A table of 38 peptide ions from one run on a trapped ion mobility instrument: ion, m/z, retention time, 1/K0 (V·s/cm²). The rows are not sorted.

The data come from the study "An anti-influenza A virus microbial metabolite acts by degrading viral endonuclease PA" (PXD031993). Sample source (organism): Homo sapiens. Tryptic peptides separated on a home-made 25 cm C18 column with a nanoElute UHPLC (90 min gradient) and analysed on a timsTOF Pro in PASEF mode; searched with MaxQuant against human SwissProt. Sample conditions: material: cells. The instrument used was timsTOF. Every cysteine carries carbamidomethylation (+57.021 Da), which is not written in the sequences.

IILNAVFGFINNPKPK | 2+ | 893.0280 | 77.7 min | 1.202
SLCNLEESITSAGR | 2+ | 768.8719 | 51.1 min | 1.045
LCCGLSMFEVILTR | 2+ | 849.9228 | 86.5 min | 1.091
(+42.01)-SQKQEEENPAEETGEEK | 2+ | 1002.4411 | 11.1 min | 1.134
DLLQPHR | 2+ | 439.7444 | 15.7 min | 0.804
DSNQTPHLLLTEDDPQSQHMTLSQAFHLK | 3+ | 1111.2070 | 62.4 min | 1.133
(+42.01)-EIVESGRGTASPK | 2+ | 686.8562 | 17.8 min | 0.982
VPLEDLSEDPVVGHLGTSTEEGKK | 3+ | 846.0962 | 49.3 min | 0.989
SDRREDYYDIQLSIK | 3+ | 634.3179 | 43.9 min | 0.881
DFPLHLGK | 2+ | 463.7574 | 44.7 min | 0.827
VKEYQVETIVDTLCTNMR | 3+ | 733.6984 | 67.5 min | 0.930
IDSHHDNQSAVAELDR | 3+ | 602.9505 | 15.8 min | 0.847
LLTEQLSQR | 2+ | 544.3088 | 27.7 min | 0.873
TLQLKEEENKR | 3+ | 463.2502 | 8.6 min | 0.790
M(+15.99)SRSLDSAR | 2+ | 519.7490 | 19.2 min | 0.877
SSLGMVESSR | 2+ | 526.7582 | 20.7 min | 0.875
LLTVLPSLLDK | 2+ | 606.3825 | 77.4 min | 0.956
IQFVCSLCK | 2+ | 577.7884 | 42.9 min | 0.901
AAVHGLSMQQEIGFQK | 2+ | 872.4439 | 40.5 min | 1.107
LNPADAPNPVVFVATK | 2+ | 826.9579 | 62.5 min | 1.071
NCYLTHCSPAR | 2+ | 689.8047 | 11.8 min | 0.989
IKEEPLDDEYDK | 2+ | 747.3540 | 20.2 min | 1.010
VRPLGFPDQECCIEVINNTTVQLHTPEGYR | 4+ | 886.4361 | 64.2 min | 1.019
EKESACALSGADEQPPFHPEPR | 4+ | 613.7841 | 30.9 min | 0.915
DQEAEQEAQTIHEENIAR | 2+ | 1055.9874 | 24.9 min | 1.222
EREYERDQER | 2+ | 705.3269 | 6.5 min | 0.959
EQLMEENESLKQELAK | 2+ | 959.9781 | 37.2 min | 1.194
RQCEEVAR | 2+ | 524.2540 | 6.6 min | 0.872
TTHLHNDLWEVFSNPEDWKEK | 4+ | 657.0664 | 63.4 min | 0.932
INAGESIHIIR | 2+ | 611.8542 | 31.8 min | 0.967
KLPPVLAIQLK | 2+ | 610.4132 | 56.7 min | 0.954
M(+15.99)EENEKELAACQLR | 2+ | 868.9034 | 19.8 min | 1.082
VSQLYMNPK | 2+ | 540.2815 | 24.4 min | 0.890
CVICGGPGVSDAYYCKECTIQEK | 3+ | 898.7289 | 38.5 min | 1.014
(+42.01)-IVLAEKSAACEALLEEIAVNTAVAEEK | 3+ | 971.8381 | 82.8 min | 1.039
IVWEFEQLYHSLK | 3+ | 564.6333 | 75.3 min | 0.884
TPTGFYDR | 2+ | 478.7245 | 20.6 min | 0.839
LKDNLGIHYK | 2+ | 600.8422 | 18.1 min | 0.951